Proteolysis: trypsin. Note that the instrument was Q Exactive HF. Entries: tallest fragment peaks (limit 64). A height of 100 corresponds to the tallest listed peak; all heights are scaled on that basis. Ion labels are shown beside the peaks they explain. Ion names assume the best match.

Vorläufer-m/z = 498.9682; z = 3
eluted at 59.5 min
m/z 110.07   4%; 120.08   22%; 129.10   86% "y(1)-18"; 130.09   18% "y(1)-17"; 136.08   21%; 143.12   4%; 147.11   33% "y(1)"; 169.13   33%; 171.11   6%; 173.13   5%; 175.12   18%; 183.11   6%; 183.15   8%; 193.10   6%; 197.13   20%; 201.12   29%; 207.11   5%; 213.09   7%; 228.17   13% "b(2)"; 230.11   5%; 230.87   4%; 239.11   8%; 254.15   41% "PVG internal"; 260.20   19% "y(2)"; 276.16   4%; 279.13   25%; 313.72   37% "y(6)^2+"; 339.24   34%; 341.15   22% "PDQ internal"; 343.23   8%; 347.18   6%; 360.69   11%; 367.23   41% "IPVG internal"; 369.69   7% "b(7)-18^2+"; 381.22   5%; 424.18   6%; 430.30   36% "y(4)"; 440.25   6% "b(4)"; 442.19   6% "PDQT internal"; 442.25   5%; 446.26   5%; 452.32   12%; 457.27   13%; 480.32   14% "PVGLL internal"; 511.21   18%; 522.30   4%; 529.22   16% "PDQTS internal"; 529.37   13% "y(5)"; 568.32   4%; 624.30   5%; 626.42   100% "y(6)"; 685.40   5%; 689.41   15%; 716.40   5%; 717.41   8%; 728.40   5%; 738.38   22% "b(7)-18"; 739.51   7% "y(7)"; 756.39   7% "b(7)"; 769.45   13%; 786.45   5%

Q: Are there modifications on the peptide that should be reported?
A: None.

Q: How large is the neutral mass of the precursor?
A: By the relation M = (m/z − 1.00728) × 3, M is 1493.883 Da.

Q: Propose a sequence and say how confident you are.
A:
* KVPDQTSIPVGLLK [99%]

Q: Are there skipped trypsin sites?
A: Count: 1. Location: after K1.